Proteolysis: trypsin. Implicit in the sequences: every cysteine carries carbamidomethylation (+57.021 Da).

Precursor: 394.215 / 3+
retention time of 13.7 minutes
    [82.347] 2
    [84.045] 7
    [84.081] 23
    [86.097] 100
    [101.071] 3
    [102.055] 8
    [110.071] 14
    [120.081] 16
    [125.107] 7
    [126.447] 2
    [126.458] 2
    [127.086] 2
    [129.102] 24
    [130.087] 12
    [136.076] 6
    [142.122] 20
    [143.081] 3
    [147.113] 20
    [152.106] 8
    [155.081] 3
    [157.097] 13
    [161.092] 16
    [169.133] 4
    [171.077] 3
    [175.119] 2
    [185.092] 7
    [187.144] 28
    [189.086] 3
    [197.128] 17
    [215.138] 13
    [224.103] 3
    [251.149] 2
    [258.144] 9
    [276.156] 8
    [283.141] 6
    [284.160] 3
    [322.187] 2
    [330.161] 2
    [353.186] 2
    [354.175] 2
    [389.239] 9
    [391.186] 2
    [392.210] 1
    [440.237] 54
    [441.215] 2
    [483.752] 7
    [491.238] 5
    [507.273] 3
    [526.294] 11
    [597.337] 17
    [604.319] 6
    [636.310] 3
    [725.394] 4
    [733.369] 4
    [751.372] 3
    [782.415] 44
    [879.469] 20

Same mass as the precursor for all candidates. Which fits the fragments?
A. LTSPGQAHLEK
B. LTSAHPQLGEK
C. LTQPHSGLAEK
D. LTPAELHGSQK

(A)
Matched ions (b and y): 11 for A, 6 for B, 5 for C and 3 for D.

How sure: very high
Fragment assignments: 147.113 [y(1)]; 276.156 [y(2)]; 389.239 [y(3)]; 526.294 [y(4)]; 597.337 [y(5)]; 725.394 [y(6)]; 782.415 [y(7)]; 879.469 [y(8)]; 440.237 [y(8)++]; 483.752 [y(9)++]; 215.138 [b(2)]; 129.102 [y(1)-H2O]; 130.087 [y(1)-NH3]; 258.144 [y(2)-H2O]; 197.128 [b(2)-H2O]; 284.160 [b(3)-H2O]; 187.144 [a(2)]; 127.086 [internal PG-CO]; 155.081 [internal PG]; 157.097 [internal SP-CO]; 161.092 [internal TS-CO]; 171.077 [internal TS-H2O]; 185.092 [internal SP]; 189.086 [internal TS]; 251.149 [internal HL]; 283.141 [internal PGQ]; 322.187 [internal AHL]; 354.175 [internal PGQA]; 491.238 [internal PGQAH]; 604.319 [internal PGQAHL]; 84.045 [imm(E-H2O)]; 84.081 [imm(K-NH3)]; 86.097 [imm(L/I)]; 101.071 [imm(Q)]; 102.055 [imm(E)]; 110.071 [imm(H)]